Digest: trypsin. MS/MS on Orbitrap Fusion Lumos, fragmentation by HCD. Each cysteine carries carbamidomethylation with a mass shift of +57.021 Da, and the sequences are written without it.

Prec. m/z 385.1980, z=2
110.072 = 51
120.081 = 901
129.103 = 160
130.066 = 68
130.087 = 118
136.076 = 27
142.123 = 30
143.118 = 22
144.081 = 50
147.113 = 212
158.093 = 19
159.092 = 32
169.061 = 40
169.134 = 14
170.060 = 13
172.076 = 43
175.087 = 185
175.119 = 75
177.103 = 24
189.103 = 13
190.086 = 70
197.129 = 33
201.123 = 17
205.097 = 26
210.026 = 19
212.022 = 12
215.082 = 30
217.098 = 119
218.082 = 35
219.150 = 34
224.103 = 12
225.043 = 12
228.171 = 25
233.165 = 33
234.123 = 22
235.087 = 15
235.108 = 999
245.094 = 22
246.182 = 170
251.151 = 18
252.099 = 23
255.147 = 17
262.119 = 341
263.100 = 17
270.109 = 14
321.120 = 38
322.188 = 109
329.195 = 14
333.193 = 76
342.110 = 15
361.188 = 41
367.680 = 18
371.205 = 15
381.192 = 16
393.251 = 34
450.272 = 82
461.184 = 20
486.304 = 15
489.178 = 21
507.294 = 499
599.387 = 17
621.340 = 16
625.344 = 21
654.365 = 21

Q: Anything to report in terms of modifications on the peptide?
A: No reportable modification.

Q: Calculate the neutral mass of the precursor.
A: In daltons, 768.381, from (m/z − 1.00728) × 2.

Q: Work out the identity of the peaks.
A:
120.081 imm. F
129.103 y1-H2O
130.087 y1-NH3
147.113 y1
177.103 int. FG-CO
205.097 int. FG
228.171 y2-H2O
235.108 a2
245.094 b2-H2O
246.182 y2
262.119 int. FGG
263.100 b2
361.188 int. GGFV
393.251 y3
450.272 y4
507.294 y5
654.365 y6

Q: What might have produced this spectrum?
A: DFGGFVK
ID confidence: high